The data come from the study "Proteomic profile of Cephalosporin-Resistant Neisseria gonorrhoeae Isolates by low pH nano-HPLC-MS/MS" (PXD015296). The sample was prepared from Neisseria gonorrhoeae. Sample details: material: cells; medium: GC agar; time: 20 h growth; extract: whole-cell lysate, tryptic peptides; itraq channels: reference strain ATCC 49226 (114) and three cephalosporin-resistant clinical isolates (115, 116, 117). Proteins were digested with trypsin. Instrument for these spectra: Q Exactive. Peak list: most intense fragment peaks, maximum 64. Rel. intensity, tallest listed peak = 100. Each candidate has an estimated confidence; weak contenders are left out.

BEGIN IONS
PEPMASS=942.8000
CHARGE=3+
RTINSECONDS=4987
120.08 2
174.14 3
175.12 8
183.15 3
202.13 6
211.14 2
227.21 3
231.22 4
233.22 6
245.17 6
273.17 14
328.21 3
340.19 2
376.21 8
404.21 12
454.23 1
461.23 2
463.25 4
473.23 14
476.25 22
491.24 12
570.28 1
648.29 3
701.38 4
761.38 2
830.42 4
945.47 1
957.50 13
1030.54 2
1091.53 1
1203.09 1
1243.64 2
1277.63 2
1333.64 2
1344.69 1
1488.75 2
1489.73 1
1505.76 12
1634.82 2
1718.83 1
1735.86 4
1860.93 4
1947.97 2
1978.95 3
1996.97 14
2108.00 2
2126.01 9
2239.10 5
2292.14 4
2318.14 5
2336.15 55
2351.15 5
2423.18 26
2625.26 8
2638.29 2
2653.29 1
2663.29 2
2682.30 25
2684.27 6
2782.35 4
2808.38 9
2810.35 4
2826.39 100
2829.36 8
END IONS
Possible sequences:
#1 (+144.10)-GAMSPLENFTEGSTFRPVIGDTAER (prob. 99%)
PTMs: an iTRAQ 4-plex tag on the N-terminus | Precursor error: +0.2 ppm | Matched intensity: 79% | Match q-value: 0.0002 | Precursor neutral mass: 2825.378 Da | Residues whose order the peaks leave open: N8-F9, E11-R16, P17-V18, G20-D21, T22-E24
Identified fragments: 120.08 immonium F, 174.14 a(1), 175.12 y(1), 183.15 internal-PL-CO, 202.13 b(1), 211.14 internal-PL, 245.17 a(2), 273.17 b(2), 340.19 internal-PLE, 376.21 a(3), 404.21 b(3), 454.23 internal-PLEN, 463.25 a(4), 473.23 b(4)-H2O, 476.25 y(4), 491.24 b(4), 570.28 b(5)-H2O, 648.29 y(6), 701.38 b(6), 761.38 y(7), 830.42 b(7), 957.50 y(9), 1091.53 b(9), 1203.09 y(22)-H2O(2+), 1243.64 y(11)-NH3, 1277.63 y(23)(2+), 1344.69 y(12)-NH3, 1488.75 y(14)-NH3, 1634.82 y(15), 1718.83 y(16)-NH3, 1735.86 y(16), 1978.95 y(18)-H2O, 1996.97 y(18), 2108.00 y(19)-H2O, 2126.01 y(19), 2239.10 y(20), 2318.14 y(21)-H2O, 2336.15 y(21), 2351.15 b(21), 2423.18 y(22), 2625.26 y(24), 2826.39 precursor